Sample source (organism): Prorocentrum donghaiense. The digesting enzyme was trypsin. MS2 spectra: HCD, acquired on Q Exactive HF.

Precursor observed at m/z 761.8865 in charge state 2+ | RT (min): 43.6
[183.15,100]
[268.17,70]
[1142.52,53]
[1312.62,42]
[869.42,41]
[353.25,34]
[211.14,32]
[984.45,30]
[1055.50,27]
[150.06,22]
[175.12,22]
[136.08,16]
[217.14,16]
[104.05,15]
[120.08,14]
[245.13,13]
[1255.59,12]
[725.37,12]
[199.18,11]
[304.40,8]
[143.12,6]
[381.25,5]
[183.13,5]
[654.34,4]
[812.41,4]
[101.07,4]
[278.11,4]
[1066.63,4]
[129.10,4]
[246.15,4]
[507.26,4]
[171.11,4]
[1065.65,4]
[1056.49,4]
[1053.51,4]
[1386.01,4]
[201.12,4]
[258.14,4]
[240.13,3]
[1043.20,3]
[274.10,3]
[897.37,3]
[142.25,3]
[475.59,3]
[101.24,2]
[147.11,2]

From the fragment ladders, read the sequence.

Converting the precursor at m/z 761.8865 (2+) to neutral mass gives 1521.758 Da.

The y ions, taken from the C-terminus, build up from water plus a proton (19.018):
y1 175.12: +156.10 = R
y2 246.15: +71.03 = A
y4 507.26: +261.11 = perhaps F + N (order unknown)
y6 725.37: +218.11 = perhaps A + F (order unknown)
y7 812.41: +87.04 = S
y9 984.45: +172.04 = perhaps D + G (order unknown)
y10 1055.50: +71.05 = A
y11 1142.52: +87.02 = S
y12 1255.59: +113.07 = L/I
y13 1312.62: +57.03 = G
Step from the last y ion to MH+: 210.15 = perhaps L/I + P (order unknown)

b ions in order from the N-terminus, measured from a proton (1.007):
b2 211.14: +210.13 = perhaps L/I + P (order unknown)
b3 268.17: +57.03 = G
b4 381.25: +113.08 = L/I
b(n) 654.34: +273.09 = a gap (residues unknown)
b(n) 869.42: +215.08 = perhaps N + T, or Q + S (order unknown)

From b 654.34, y 984.45 and the neutral mass: 115.02 = D
From b 654.34, y 812.41 and the neutral mass: 57.02 = G
From b 869.42, y 725.37 and the neutral mass: 71.02 = A
From b 869.42, y 507.26 and the neutral mass: 147.09 = F

That gives {210.13}GLSADGSAF{261.11}AR; these steps do not settle the rest. Mass does not tell L from I, so L stands for either.

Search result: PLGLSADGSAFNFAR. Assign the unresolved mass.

Gap 210.13 -> PL (210.137)
Gap 261.11 -> NF (261.111)
The whole peptide comes to 1521.758 Da, against 1521.758 measured.

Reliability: near certain, 99%
What each peak is: 120.08 F immonium | 143.12 int. LG-28 | 171.11 int. LG | 175.12 y1 | 183.15 a2 | 201.12 int. LS | 211.14 b2 | 240.13 int. GLS-18 | 246.15 y2 | 258.14 int. GLS | 268.17 b3 | 274.10 int. SAD | 353.25 a4 | 381.25 b4 | 507.26 y4 | 654.34 b7 | 725.37 y6 | 812.41 y7 | 869.42 b10 | 984.45 y9 | 1055.50 y10 | 1142.52 y11 | 1255.59 y12 | 1312.62 y13